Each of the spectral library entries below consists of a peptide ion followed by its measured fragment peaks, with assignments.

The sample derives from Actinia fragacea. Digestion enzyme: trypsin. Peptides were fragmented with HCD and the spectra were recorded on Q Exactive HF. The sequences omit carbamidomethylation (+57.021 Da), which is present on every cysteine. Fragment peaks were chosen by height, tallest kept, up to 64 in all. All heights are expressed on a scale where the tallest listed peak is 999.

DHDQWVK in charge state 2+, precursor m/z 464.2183
101.071	129	imm. Q
102.055	121	?
110.071	919	imm. H
116.016	85	?
120.080	204	?
129.065	70	?
129.102	999	y1-18
130.065	190	?
130.086	678	y1-17
133.042	197	?
136.075	395	?
141.102	116	?
143.117	75	?
147.112	933	y1
157.133	99	?
158.092	72	?
159.091	268	imm. W
166.060	68	?
167.081	149	?
175.118	319	?
187.107	71	?
201.123	70	?
204.133	226	?
209.102	70	?
225.097	227	a2
236.065	128	?
240.133	71	?
244.092	161	int. DQ
244.165	70	?
246.180	136	y2
253.092	652	b2
258.144	78	?
260.195	104	?
267.108	105	?
286.102	74	?
288.202	86	?
296.105	157	?
319.120	69	?
327.634	198	?
368.118	180	b3
385.146	96	?
406.704	154	y6^2
416.259	79	?
428.212	137	?
430.171	126	int. DQW
432.258	85	y3
455.211	113	precursor-18^2
455.704	69	precursor-17^2
496.176	458	b4
512.290	174	?
521.274	117	?
540.218	105	?
560.318	93	y4
588.278	77	?
625.373	87	?
654.260	174	a5
669.259	103	?
672.391	76	?
675.343	341	y5
682.255	383	b5
743.437	76	?
781.318	72	b6
828.409	105	?
855.416	303	?
Match confidence: 99%

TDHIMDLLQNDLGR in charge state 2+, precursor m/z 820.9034
101.071	53	imm. Q
102.055	57	?
110.071	334	imm. H
120.080	107	?
129.102	152	?
136.075	130	?
145.096	99	?
147.112	90	?
156.076	103	?
159.091	67	?
159.112	95	?
173.091	74	?
175.118	111	y1
185.091	58	?
185.164	83	?
187.107	86	?
201.122	110	int. DL-28
213.158	62	?
215.138	75	?
217.080	61	b2
223.154	156	int. HI-28
229.117	68	int. DL
232.139	74	y2
244.092	52	?
246.180	89	?
251.149	103	int. HI
278.113	50	?
288.118	123	?
300.189	51	?
303.789	55	?
336.129	187	b3-18
345.223	179	y3
354.139	908	b3
394.172	51	?
421.216	51	?
439.226	59	a4
453.340	105	?
467.223	180	b4
598.263	65	b5
653.370	55	?
702.349	179	y6
703.332	183	?
712.867	204	y12^2
713.286	93	b6
714.380	67	?
752.440	56	?
753.438	64	?
802.400	56	?
815.430	236	y7
826.373	79	b7
886.481	52	?
887.486	172	?
899.443	79	?
928.517	234	y8
939.456	53	b8
958.486	134	?
998.509	93	?
1043.542	310	y9
1097.585	64	?
1124.615	66	?
1148.555	51	?
1174.583	999	y10
1287.670	359	y11
1403.698	54	?
Match confidence: 99%

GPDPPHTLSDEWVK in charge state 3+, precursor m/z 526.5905
102.055	40	imm. E
110.071	291	imm. H
120.080	167	?
127.086	999	a2
129.102	317	y1-18
130.065	155	?
130.086	260	y1-17
133.043	37	?
136.061	58	?
136.075	161	?
141.101	47	?
147.112	400	y1
152.056	117	?
155.081	546	b2
159.091	408	imm. W
166.060	55	?
175.118	54	?
183.149	47	?
185.091	229	int. PD-28
187.143	60	int. TL-28
198.123	107	?
203.102	56	?
213.086	360	int. PD
215.138	80	int. TL
225.097	41	?
235.118	181	int. PH
244.128	43	?
246.180	168	y2
252.096	55	b3-18
253.091	87	?
263.138	207	?
270.107	370	b3
292.127	52	?
310.138	41	int. PDP
332.170	39	int. PPH
432.259	92	y3
433.216	50	int. PPHT
470.258	40	?
501.911	47	?
507.581	46	y13^3
518.185	41	int. SDEW
548.772	178	y9-18^2
557.777	171	y9^2
561.301	103	y4
597.296	114	y10-18^2
606.302	162	y10^2
611.291	39	?
645.823	196	y11-18^2
654.829	655	y11^2
676.325	39	y5
681.316	59	?
682.320	60	?
712.343	75	y12^2
748.358	77	?
763.357	179	y6
876.441	138	y7
877.399	112	?
977.488	210	y8
992.423	46	?
1035.483	39	?
1063.478	138	?
1114.549	97	y9
1162.543	70	?
1211.601	128	y10
Match confidence: 99%